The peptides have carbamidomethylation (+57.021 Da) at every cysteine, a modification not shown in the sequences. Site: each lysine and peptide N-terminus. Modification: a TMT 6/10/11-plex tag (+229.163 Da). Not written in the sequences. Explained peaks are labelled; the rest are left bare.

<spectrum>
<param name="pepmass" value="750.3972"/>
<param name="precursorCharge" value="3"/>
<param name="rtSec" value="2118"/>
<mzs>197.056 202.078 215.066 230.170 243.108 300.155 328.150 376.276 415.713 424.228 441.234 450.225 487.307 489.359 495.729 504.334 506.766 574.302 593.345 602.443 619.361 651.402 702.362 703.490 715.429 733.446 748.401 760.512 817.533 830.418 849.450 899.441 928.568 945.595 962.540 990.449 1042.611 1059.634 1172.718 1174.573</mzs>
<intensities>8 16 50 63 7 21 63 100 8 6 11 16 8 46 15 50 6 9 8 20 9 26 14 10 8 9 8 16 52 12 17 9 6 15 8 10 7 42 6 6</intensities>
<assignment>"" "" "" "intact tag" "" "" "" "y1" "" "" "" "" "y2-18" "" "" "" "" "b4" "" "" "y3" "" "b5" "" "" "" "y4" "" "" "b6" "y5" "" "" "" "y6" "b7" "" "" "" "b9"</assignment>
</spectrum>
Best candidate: ADSAQQCIALLTENEK (high)
Modifications: only the fixed ones
Elemental formula: C89[13C]8H163N23[15N]2O33S
Intensity explained: 32%
Bonds covered: 10 of 15
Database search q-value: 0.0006
Observed mass: 2248.170 Da

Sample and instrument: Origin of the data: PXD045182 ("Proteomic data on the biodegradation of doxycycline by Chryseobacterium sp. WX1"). This sample is of Chryseobacterium sp. P567 origin. Experimental condition: strain: WX1; material: cells; time: 24 h; medium: doxycycline degradation medium. Proteolysis: trypsin. Tandem mass spectra were obtained on Orbitrap Exploris 480 by means of HCD fragmentation.